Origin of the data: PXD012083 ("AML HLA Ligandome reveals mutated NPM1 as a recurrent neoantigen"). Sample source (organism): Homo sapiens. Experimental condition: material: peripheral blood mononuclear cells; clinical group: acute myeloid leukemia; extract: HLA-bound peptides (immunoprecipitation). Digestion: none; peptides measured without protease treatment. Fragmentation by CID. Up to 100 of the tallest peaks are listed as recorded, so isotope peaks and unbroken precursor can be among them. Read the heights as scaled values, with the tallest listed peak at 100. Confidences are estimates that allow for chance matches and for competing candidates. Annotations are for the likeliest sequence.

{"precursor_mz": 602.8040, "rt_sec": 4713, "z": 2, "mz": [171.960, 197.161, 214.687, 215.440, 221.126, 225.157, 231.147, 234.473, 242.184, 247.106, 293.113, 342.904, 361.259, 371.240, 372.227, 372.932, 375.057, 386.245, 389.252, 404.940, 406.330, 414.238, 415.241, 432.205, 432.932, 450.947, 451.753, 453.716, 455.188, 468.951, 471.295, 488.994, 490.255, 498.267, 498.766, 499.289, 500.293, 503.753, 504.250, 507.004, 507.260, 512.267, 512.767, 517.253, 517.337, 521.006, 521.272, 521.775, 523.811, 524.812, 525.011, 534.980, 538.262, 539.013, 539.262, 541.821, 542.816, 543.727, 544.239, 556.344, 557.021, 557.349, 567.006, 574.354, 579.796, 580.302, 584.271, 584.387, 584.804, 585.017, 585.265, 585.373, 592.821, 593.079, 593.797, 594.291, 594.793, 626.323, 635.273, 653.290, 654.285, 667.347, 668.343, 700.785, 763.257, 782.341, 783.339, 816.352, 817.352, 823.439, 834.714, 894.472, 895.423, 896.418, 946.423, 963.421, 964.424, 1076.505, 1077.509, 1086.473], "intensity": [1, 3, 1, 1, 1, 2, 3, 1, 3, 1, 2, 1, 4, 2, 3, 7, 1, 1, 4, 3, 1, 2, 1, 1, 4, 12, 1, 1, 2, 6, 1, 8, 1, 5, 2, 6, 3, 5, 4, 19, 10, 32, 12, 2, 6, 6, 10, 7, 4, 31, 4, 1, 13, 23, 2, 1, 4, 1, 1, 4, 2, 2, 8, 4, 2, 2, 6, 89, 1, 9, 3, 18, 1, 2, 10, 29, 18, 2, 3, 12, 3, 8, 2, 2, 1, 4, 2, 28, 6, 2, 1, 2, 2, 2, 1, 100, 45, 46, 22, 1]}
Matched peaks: 225.157 = b2-NH3; 242.184 = b2; 293.113 = y2-H2O; 361.259 = a3; 371.240 = b3-H2O; 372.227 = b3-NH3; 389.252 = b3; 503.753 = b8-NH3++; 504.250 = b8-NH3++ isotope; 512.267 = b8++; 512.767 = b8++ isotope; 538.262 = y4; 539.262 = y4 isotope; 593.797 = prec-H2O++; 594.291 = prec-NH3++; 594.793 = prec-NH3++ isotope; 635.273 = y5-H2O; 653.290 = y5; 667.347 = b5; 816.352 = y6; 817.352 = y6 isotope; 823.439 = b6; 963.421 = y7; 964.424 = y7 isotope; 1076.505 = y8; 1077.509 = y8 isotope
Call: KIFYDRAEY [99%]
Modifications: none
Matched intensity: 51%
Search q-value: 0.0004
Taxon: Homo sapiens
Order not shown by the fragments: A7-E8